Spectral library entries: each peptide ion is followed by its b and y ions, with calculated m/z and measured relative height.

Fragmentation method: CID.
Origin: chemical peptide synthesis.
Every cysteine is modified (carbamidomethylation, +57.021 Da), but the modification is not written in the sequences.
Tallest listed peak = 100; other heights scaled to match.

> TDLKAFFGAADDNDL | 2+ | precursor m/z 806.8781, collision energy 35
247.129 2 y(2)
330.166 6 b(3)
361.172 4 y(3)
412.221 1 b(7)^2
458.261 7 b(4)
476.199 4 y(4)
476.250 4 b(9)^2
529.298 17 b(5)
569.282 1 b(11)^2
591.226 21 y(5)
642.299 6 y(12)^2
662.263 63 y(6)
676.366 81 b(6)
683.817 12 b(13)^2
698.841 40 y(13)^2
733.300 19 y(7)
741.331 96 b(14)^2
756.354 3 y(14)^2
790.321 79 y(8)
823.435 89 b(7)
880.456 17 b(8)
937.390 91 y(9)
951.493 100 b(9)
1022.531 69 b(10)
1084.458 23 y(10)
1137.557 24 b(11)
1155.495 26 y(11)
1252.584 16 b(12)
1283.590 16 y(12)
1366.627 5 b(13)
1396.674 3 y(13)
1481.654 1 b(14)
1511.701 1 y(14)

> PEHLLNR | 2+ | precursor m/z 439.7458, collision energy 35
175.119 7 y(1)
227.103 11 b(2)
239.126 100 b(4)^2
258.169 1 y(4)^2
289.162 12 y(2)
326.698 96 y(5)^2
352.690 4 b(6)^2
364.162 12 b(3)
391.219 10 y(6)^2
402.246 25 y(3)
477.246 10 b(4)
515.330 29 y(4)
590.330 5 b(5)
652.389 44 y(5)
704.373 3 b(6)
781.432 6 y(6)

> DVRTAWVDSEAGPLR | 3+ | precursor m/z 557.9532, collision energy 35
175.119 1 y(1)
215.103 2 b(2)
272.148 1 b(5)^2
288.203 3 y(2)
321.682 3 y(6)^2
365.188 6 b(6)^2
365.198 6 y(7)^2
371.204 3 b(3)
385.256 24 y(3)
414.722 18 b(7)^2
422.712 5 y(8)^2
442.277 73 y(4)
472.235 15 b(8)^2
472.246 15 y(9)^2
472.251 15 b(4)
513.314 61 y(5)
515.751 16 b(9)^2
543.289 14 b(5)
580.273 49 b(10)^2
615.791 100 b(11)^2
642.357 8 y(6)
644.302 49 b(12)^2
651.328 3 y(12)^2
692.828 4 b(13)^2
729.368 23 b(6)
729.378 23 y(13)^2
729.389 23 y(7)
749.370 5 b(14)^2
828.436 13 b(7)
844.416 10 y(8)
943.463 5 b(8)
943.484 5 y(9)
1030.495 1 b(9)
1129.564 1 y(10)
1159.538 1 b(10)
1287.596 1 b(12)